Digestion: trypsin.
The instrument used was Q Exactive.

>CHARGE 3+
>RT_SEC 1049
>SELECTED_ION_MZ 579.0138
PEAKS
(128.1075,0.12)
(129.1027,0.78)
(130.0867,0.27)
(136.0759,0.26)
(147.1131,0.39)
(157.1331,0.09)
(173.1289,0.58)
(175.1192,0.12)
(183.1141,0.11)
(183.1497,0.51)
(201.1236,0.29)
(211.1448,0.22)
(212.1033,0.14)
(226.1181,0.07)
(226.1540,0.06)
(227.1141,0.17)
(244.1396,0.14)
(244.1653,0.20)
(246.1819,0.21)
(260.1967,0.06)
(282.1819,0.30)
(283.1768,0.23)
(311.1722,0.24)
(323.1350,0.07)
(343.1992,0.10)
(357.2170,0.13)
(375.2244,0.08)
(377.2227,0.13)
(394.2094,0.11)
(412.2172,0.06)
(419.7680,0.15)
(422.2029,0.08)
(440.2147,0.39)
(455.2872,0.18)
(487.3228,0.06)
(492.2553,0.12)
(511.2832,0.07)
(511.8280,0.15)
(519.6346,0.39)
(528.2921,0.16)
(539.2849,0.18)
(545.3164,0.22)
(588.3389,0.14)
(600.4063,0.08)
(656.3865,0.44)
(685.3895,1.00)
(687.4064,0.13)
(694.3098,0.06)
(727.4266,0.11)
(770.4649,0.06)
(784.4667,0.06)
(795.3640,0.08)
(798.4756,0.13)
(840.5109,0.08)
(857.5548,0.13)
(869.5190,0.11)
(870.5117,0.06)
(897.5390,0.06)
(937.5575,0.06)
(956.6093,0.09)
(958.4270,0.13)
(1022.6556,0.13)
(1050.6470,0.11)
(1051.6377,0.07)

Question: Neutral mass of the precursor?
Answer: The calculation (m/z − 1.00728) × 3 returns 1734.020 Da.

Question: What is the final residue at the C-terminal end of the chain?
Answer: K, that is, lysine.

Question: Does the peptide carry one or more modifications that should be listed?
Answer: None.

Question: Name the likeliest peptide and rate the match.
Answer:
1. SRIGNKPIAIPGGVEVK: 99%

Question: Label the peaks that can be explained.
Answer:
ion	m/z
y1	147.1131
y2	246.1819
y3	375.2244
y6	588.3389
y7	685.3895
y7++	343.1992
y8	798.4756
y9	869.5190
b2	244.1396
b5	528.2921
b6	656.3865
b7++	377.2227
b9	937.5575
b10	1050.6470
y1-H2O	129.1027
y1-NH3	130.0867
y3-H2O	357.2170
b2-NH3	227.1141
a10	1022.6556
internal PGG	212.1033
internal PIA	282.1819
internal PGGV	311.1722
internal PGGVE	440.2147
internal PGGVEV	539.2849

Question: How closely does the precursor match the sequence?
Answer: The theoretical value, m/z 579.0123, yields a relative error of +2.5 ppm.

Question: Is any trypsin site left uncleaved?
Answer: 1 left uncut: after R2.